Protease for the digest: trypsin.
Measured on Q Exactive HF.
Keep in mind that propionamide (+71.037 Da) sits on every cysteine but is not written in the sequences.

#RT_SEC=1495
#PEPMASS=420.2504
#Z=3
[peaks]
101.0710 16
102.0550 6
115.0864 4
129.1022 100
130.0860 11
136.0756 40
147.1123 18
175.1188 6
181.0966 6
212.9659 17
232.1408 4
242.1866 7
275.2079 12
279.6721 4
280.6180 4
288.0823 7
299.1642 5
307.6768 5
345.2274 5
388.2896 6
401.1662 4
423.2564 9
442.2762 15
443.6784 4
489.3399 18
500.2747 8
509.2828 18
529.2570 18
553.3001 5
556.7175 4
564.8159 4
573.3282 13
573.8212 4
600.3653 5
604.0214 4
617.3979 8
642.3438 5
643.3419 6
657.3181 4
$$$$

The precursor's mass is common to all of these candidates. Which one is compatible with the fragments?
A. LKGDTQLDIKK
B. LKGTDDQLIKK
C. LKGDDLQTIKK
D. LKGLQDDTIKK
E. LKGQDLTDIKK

C fits best. Count the b and y ions that match: 8 for A, 6 for B, 11 for C, 7 for D and 6 for E.

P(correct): 99%
Peak annotations:
mz,ion
101.0710,imm Q
129.1022,y1-H2O
130.0860,y1-NH3
147.1123,y1
242.1866,b2
275.2079,y2
288.0823,int. GDD
388.2896,y3
401.1662,int. GDDL
423.2564,y7++
489.3399,y4
500.2747,y9-H2O++
509.2828,y9++
529.2570,b5
564.8159,y10-NH3++
573.3282,y10++
600.3653,y5-NH3
617.3979,y5
642.3438,b6